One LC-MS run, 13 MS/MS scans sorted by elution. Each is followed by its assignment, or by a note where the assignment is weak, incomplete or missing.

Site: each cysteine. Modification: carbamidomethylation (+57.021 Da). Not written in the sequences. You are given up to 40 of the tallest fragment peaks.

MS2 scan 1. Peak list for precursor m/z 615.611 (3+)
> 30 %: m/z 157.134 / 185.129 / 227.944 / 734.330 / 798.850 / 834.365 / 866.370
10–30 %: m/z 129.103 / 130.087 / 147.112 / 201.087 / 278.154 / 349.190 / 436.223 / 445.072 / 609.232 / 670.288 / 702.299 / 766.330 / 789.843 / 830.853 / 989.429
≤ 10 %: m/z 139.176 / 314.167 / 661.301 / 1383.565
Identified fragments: y1-H2O 129.103 | y1-NH3 130.087 | y1 147.112 | a2 157.134 | b2 185.129 | internal AE 201.087 | y2 278.154 | b3 314.167 | y3 349.190 | y4 436.223 | y12 2+ 702.299 | y13-CH4SO 2+ 734.330 | y13 2+ 766.330 | y14-CH4SO 2+ 798.850 | y14 2+ 830.853 | y15-CH4SO 2+ 834.365 | y15 2+ 866.370
Call: LAEQAERYDDM(+15.99)ASAMK
ID confidence: confident, 99%
Modified residues: oxidation on M11
Bond coverage: 8 of 15
Measured neutral mass: 1843.811 Da

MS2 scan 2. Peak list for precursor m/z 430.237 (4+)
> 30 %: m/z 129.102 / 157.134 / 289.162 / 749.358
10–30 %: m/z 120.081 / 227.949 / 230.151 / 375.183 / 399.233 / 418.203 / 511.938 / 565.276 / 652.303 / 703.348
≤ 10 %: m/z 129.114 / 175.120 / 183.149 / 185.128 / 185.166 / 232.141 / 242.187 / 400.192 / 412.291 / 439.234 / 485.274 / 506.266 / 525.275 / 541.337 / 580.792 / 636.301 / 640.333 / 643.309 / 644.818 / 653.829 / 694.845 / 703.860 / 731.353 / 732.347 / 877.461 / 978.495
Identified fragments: imm. F 120.081 | imm. R 129.114 | a2 157.134 | y1 175.120 | b2 185.128 | internal TK 230.151 | y2 232.141 | internal IK 242.187 | y3 289.162 | y7 2+ 375.183 | y4-H2O 400.192 | b4 412.291 | y4 418.203 | y8 2+ 439.234 | internal KVEQ 485.274 | y14 3+ 511.938 | y10 2+ 525.275 | b5 541.337 | y5 565.276 | y11-NH3 2+ 580.792 | y12-H2O 2+ 644.818 | y6 652.303 | y12 2+ 653.829 | y13-NH3 2+ 694.845 | y13 2+ 703.348 | y7-H2O 731.353 | y7 749.358 | y8 877.461 | y9 978.495
Call: AIKVEQATKPSFEGGR
ID confidence: confident, 99%
Modified residues: none
Bond coverage: 14 of 15
Measured neutral mass: 1716.919 Da

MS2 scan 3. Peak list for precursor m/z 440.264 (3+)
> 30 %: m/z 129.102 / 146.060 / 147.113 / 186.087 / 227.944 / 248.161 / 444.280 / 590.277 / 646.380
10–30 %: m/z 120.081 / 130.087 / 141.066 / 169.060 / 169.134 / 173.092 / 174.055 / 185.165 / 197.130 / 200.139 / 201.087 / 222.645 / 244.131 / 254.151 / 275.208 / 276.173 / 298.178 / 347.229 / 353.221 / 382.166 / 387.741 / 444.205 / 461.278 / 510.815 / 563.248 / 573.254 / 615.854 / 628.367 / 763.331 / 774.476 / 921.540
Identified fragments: imm. F 120.081 | y1-H2O 129.102 | y1-NH3 130.087 | y1 147.113 | b2-NH3 169.060 | b2 186.087 | y2 275.208 | y6 2+ 387.741 | y7 2+ 461.278 | y8 2+ 510.815 | y10-NH3 2+ 615.854 | y5-H2O 628.367 | y5 646.380 | y6 774.476 | y7 921.540
Call: ANLVFKEIEKK
ID confidence: confident, 99%
Modified residues: none
Bond coverage: 7 of 10
Measured neutral mass: 1317.770 Da

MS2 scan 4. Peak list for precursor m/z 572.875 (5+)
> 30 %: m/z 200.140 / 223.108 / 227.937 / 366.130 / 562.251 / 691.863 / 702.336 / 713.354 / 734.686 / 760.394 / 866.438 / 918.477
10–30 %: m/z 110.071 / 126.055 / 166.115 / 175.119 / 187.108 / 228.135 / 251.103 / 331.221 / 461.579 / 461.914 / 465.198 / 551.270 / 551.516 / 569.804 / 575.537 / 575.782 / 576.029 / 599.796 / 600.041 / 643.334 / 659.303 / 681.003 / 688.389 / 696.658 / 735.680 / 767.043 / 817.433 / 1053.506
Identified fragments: imm. H 110.071 | y2 2+ 166.115 | y1 175.119 | internal NI-CO 200.140 | a2 223.108 | internal NI 228.135 | b2 251.103 | y2 331.221 | b3 366.130 | y11 3+ 461.579 | y11 3+ 13C 461.914 | b4 465.198 | b5 562.251 | y9 2+ 569.804 | y10 2+ 643.334 | b6 659.303 | y11 2+ 691.863 | y17 3+ 702.336 | y18 3+ 734.686 | y12 2+ 760.394 | y19 3+ 767.043 | y14 2+ 866.438
Call: SYDVPPPPM(+15.99)EPDHPFYSNISKDRR
ID confidence: confident, 99%
Modified residues: oxidation on M9
Bond coverage: 13 of 23
Measured neutral mass: 2859.339 Da

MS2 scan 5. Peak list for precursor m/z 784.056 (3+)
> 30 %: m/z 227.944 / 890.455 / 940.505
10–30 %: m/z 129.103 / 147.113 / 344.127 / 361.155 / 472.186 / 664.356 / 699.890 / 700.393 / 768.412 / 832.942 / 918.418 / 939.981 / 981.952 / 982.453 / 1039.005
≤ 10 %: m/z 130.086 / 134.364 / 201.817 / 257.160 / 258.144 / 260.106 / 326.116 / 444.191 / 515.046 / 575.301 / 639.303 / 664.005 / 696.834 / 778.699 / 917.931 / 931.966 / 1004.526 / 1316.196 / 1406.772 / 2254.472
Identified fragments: y1-H2O 129.103 | y1-NH3 130.086 | y1 147.113 | y2-H2O 257.160 | y2-NH3 258.144 | b3-H2O 326.116 | b3 344.127 | internal TMQ 361.155 | a4 444.191 | b4 472.186 | y12 2+ 699.890 | y12 2+ 13C 700.393 | y13 2+ 768.412 | y14 2+ 832.942 | y15 2+ 890.455 | b16 2+ 917.931 | y16 2+ 939.981 | b17 2+ 981.952 | b17 2+ 13C 982.453
Call: (-17.03)-QTMQVDEHARPQTSLEQLQK
ID confidence: fairly confident, 90%
Modified residues: cyclisation to pyroglutamate on the N-terminus
Bond coverage: 9 of 19
Measured neutral mass: 2349.146 Da

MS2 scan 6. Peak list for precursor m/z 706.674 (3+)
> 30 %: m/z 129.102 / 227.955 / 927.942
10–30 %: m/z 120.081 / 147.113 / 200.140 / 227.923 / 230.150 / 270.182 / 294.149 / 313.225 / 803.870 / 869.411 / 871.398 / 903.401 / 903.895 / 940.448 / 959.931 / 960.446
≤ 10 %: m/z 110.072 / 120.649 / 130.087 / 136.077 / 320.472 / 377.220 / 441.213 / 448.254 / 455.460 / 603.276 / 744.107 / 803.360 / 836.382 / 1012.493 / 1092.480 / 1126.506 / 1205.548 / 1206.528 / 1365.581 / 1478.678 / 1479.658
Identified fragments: imm. F 120.081 | y1-H2O 129.102 | y1-NH3 130.087 | imm. Y 136.077 | y1 147.113 | b2 200.140 | y2-CH4SO 230.150 | y2 294.149 | b3 313.225 | y3-CH4SO 377.220 | y3 441.213 | y4-CH4SO 448.254 | y13 2+ 803.360 | b14 2+ 803.870 | y15-CH4SO 2+ 871.398 | y15 2+ 903.401 | y15 2+ 13C 903.895 | y16-CH4SO 2+ 927.942 | y16 2+ 959.931
Call: AKLAEQAERYEDMAAFM(+15.99)K
ID confidence: fairly confident, 90%
Modified residues: oxidation on M17
Bond coverage: 7 of 17
Measured neutral mass: 2117.000 Da

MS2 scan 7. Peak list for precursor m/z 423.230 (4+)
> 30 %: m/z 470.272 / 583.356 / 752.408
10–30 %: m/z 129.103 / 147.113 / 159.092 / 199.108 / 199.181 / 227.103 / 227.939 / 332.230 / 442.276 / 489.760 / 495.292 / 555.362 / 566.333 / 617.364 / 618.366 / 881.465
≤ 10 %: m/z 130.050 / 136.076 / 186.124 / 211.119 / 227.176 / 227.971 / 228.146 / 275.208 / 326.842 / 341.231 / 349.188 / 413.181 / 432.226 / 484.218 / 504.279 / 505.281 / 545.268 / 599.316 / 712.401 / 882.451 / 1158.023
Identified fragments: y1-H2O 129.103 | imm. Y 136.076 | y1 147.113 | imm. W 159.092 | internal GK 186.124 | internal EP-CO 199.108 | b2-NH3 211.119 | internal EP 227.103 | b2 228.146 | y2 275.208 | y8 3+ 326.842 | y3 332.230 | b3 341.231 | internal YGK 349.188 | internal PEW 413.181 | y7-H2O 2+ 432.226 | a4 442.276 | b4 470.272 | internal PEWA 484.218 | y8 2+ 489.760 | y4 495.292 | y9-H2O 2+ 545.268 | a5 555.362 | y5 566.333 | b5 583.356 | b6 712.401 | y6 752.408 | y7 881.465
Call: ARLEIEPEWAYGKK
ID confidence: confident, 99%
Modified residues: none
Bond coverage: 12 of 13
Measured neutral mass: 1688.891 Da

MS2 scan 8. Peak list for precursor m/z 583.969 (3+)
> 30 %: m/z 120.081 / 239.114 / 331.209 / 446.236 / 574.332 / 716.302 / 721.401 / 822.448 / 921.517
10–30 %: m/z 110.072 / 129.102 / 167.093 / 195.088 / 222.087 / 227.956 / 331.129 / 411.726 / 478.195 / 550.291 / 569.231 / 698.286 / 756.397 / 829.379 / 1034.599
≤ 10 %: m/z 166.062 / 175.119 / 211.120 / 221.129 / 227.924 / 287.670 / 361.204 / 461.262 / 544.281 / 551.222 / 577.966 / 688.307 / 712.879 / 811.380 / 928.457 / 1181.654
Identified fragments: imm. H 110.072 | imm. F 120.081 | y1 175.119 | a2 211.120 | b2 239.114 | y5 2+ 287.670 | y3 331.209 | y6 2+ 361.204 | y7 2+ 411.726 | y4 446.236 | y8 2+ 461.262 | internal SDQF 478.195 | y14 3+ 550.291 | b5-H2O 551.222 | b5 569.231 | y5 574.332 | prec-H2O 3+ 577.966 | a6 688.307 | b6-H2O 698.286 | y12 2+ 712.879 | b6 716.302 | y6 721.401 | y13 2+ 756.397 | b7-H2O 811.380 | y7 822.448 | b7 829.379 | y8 921.517 | b8 928.457 | y9 1034.599
Call: THSDQFLVTFKDVGR
ID confidence: confident, 99%
Modified residues: none
Bond coverage: 12 of 14
Measured neutral mass: 1748.885 Da

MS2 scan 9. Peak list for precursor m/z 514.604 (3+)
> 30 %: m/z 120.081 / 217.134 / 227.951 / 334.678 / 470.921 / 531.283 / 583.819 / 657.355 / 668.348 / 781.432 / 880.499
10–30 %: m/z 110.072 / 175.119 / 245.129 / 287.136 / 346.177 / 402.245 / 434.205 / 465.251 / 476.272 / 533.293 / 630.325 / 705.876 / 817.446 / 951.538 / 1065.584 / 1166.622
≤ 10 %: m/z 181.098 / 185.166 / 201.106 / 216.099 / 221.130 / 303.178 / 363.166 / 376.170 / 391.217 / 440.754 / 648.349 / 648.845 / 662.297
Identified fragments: imm. H 110.072 | imm. F 120.081 | y1 175.119 | a2 201.106 | internal TN 216.099 | internal PF-CO 217.134 | internal PF 245.129 | internal TNA 287.136 | y2 303.178 | y5 2+ 334.678 | internal PFT 346.177 | internal FTN 363.166 | b3 376.170 | y6 2+ 391.217 | y3 402.245 | internal FTNA 434.205 | y7 2+ 440.754 | y12 3+ 470.921 | y8 2+ 476.272 | y4 531.283 | y9 2+ 533.293 | y10 2+ 583.819 | internal PFTNAV 630.325 | y11-H2O 2+ 648.349 | y11-NH3 2+ 648.845 | y11 2+ 657.355 | b6 662.297 | y5 668.348 | y12 2+ 705.876 | y6 781.432 | y7 880.499 | y8 951.538 | y9 1065.584 | y10 1166.622
Call: MPFTNAVIHEVQR
ID confidence: confident, 99%
Modified residues: none
Bond coverage: 12 of 12
Measured neutral mass: 1540.790 Da

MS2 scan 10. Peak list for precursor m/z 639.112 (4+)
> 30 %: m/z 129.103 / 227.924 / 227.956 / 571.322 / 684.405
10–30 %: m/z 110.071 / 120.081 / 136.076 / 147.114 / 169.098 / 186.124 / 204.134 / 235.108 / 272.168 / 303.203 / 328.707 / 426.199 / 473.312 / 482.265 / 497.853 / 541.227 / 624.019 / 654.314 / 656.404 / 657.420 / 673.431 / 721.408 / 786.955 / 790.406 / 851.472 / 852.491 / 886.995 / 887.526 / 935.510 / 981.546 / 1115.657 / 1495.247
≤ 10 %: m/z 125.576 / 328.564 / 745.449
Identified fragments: y1-H2O 129.103 | y1 147.114 | internal PA 169.098 | y2-H2O 186.124 | y2 204.134 | y3 303.203 | y7-NH3 2+ 328.707 | internal PAEQ 426.199 | y5 473.312 | b9-H2O 2+ 482.265 | internal PAEQD 541.227 | b5 571.322 | y18 3+ 624.019 | internal PAEQDL 654.314 | y7-NH3 656.404 | y7 673.431 | b6 684.405 | y15 2+ 786.955 | y16 2+ 851.472 | b8 852.491 | y17 2+ 886.995 | y18 2+ 935.510 | b9 981.546 | y11 1115.657
Call: ALRETLPAEQDLTTKNVSIGIVGK
ID confidence: fairly confident, 90%
Modified residues: none
Bond coverage: 11 of 23
Measured neutral mass: 2552.419 Da

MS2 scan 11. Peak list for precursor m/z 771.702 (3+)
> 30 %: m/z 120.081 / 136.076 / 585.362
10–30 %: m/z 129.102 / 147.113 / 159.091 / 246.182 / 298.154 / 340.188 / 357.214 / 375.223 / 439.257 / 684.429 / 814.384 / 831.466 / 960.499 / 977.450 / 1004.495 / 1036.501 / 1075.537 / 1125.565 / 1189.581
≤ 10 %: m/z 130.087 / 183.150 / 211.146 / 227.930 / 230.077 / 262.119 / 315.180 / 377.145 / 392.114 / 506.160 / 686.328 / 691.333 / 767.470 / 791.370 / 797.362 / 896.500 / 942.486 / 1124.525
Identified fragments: imm. F 120.081 | y1-H2O 129.102 | y1-NH3 130.087 | imm. Y 136.076 | y1 147.113 | imm. W 159.091 | internal PI-CO 183.150 | internal PI 211.146 | internal ND 230.077 | y2 246.182 | internal FN 262.119 | b2-NH3 298.154 | b2 315.180 | internal PIE 340.188 | y3-H2O 357.214 | y3 375.223 | internal FND 377.145 | internal DEM(+15.99) 392.114 | internal VPIE 439.257 | y5 585.362 | y6 684.429 | b6 686.328 | y7-CH4SO 767.470 | b8-NH3 797.362 | b8 814.384 | y7 831.466 | y8 960.499 | b9 977.450 | y9 1075.537 | b10 1124.525 | y10 1189.581
Call: WKAANDAGYFNDEM(+15.99)VPIEVK
ID confidence: confident, 99%
Modified residues: oxidation on M14
Bond coverage: 13 of 19
Measured neutral mass: 2312.084 Da

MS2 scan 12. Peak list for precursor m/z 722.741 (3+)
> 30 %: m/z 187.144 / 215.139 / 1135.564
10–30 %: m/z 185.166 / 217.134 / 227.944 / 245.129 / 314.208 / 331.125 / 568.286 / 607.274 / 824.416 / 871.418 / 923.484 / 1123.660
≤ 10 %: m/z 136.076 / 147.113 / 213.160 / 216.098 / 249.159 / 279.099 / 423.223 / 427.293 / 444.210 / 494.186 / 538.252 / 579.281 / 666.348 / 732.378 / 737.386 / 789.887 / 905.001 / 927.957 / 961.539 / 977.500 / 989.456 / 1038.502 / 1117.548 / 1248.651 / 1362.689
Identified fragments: y1 147.113 | a2 217.134 | b2 245.129 | y17 2+ 905.001 | y18 2+ 961.539 | y11 1123.660
Call: PFIELDTNLPASRVPAGLQK
ID confidence: tentative, 60%
Measured neutral mass: 2165.201 Da

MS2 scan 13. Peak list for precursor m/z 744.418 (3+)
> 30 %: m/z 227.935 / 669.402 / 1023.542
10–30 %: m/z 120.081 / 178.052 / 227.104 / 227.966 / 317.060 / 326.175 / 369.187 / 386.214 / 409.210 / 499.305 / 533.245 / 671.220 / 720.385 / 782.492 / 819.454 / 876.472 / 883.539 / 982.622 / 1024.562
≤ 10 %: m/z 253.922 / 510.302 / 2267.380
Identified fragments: imm. F 120.081 | internal PE 227.104 | internal PEV 326.175 | y4-NH3 369.187 | y4 386.214 | y5 499.305 | y7 669.402 | b7 720.385 | y8 782.492 | b8 819.454 | b9 876.472 | y9 883.539 | y10 982.622 | b10 1023.542
Call: IAHAQAQVGFPEVTIGILPGGR
ID confidence: fairly confident, 90%
Modified residues: none
Bond coverage: 10 of 21
Measured neutral mass: 2230.232 Da

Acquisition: The study's record names Mus musculus and Heterocephalus glaber. Tissue homogenized in RIPA, SDS-PAGE, gel bands (22-65 kDa) excised, reduced, alkylated, trypsin digested, StageTip cleanup; nanoLC C18 on Orbitrap Exploris 480 with FAIMS (-40/-60 V), DDA top 12. Experimental condition: extract: in-gel tryptic digest. The protease used was trypsin. Spectra from Orbitrap Exploris 480, fragmentation method HCD.